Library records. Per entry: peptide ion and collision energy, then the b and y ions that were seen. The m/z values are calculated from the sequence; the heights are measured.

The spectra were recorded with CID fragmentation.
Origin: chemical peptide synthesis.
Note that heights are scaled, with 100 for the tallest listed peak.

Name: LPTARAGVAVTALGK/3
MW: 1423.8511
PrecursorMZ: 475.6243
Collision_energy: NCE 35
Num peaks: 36
147.113 1 y1
159.113 1 y3^2
204.134 2 y2
211.144 18 b2
245.155 2 y5^2
270.169 2 b5^2
294.689 3 y6^2
312.192 4 b3
317.218 2 y3
330.208 3 y7^2
334.198 2 b7^2
379.742 2 y8^2
383.732 10 b8^2
388.255 4 y4
408.253 2 y9^2
419.251 13 b9^2
443.771 2 y10^2
468.785 10 b10^2
489.303 18 y5
519.309 2 b11^2
539.330 2 b5
557.341 12 y12^2
588.372 12 y6
607.864 79 y13^2
610.367 2 b6
611.369 3 b13^2
656.391 100 y14^2
659.409 14 y7
667.389 1 b7
758.477 1 y8
766.457 5 b8
815.499 1 y9
837.494 3 b9
886.536 1 y10
936.562 1 b10
1108.647 1 b12

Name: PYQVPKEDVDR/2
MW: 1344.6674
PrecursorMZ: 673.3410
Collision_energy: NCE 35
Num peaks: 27
261.123 6 b2
290.146 1 y2
317.146 1 y5^2
357.203 1 b6^2
381.193 1 y6^2
389.182 51 b3
389.214 51 y3
429.719 3 y7^2
479.237 1 b8^2
479.254 1 y8^2
488.250 17 b4
504.241 3 y4
543.283 10 y9^2
585.303 1 b5
586.285 1 b10^2
624.815 9 y10^2
633.284 3 y5
713.398 1 b6
761.379 2 y6
842.441 3 b7
858.432 100 y7
957.468 30 b8
957.500 30 y8
1056.536 1 b9
1085.559 7 y9
1171.563 8 b10
1248.622 1 y10

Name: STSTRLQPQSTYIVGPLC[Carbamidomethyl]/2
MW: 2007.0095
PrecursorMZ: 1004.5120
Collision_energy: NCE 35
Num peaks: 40
292.133 1 y2
377.167 1 b4
389.185 16 y3
446.207 60 y4
500.265 1 b9^2
533.268 4 b5
545.275 31 y5
594.304 1 b11^2
646.352 5 b6
658.359 14 y6
675.836 2 b12^2
732.378 3 b13^2
774.410 87 b7
781.912 7 b14^2
810.423 5 b15^2
816.432 2 y14^2
821.423 12 y7
858.949 3 b16^2
866.956 3 y15^2
871.463 3 b8
910.472 5 y16^2
915.491 29 b17^2
922.470 6 y8
999.522 1 b9
1009.502 1 y9
1086.554 8 b10
1137.561 1 y10
1187.601 13 b11
1234.614 62 y11
1350.665 19 b12
1362.672 3 y12
1463.749 49 b13
1475.756 1 y13
1562.817 100 b14
1619.839 20 b15
1631.857 1 y14
1716.891 1 b16
1732.905 1 y15
1819.937 1 y16
1829.976 1 b17

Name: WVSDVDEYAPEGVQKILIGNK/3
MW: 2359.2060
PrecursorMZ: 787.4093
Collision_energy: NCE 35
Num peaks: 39
261.156 9 y2
286.155 42 b2
318.177 9 y3
329.218 4 y6^2
373.187 14 b3
393.266 2 y7^2
431.261 9 y4
457.295 8 y8^2
488.214 23 b4
535.340 7 y10^2
544.345 24 y5
587.282 27 b5
599.861 9 y11^2
648.388 73 y12^2
657.429 36 y6
683.906 63 y13^2
702.309 34 b6
765.438 57 y14^2
829.959 71 y15^2
831.352 37 b7
852.399 11 b15^2
937.007 71 y17^2
965.483 18 b17^2
994.520 100 y18^2
1012.651 11 y9
1022.025 14 b18^2
1050.536 31 b19^2
1065.452 14 b9
1069.673 6 y10
1087.571 60 y20^2
1107.557 26 b20^2
1162.505 1 b10
1198.715 3 y11
1291.548 6 b11
1295.768 5 y12
1366.805 2 y13
1447.638 4 b13
1575.696 1 b14
1703.791 1 b15

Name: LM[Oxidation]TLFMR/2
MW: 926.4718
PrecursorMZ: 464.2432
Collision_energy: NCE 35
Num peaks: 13
175.119 2 y1
261.127 25 b2
306.159 5 y2
334.183 1 y5^2
362.174 9 b3
407.701 8 y6^2
453.228 16 y3
475.258 2 b4
566.312 12 y4
622.327 2 b5
667.360 100 y5
753.367 2 b6
814.395 5 y6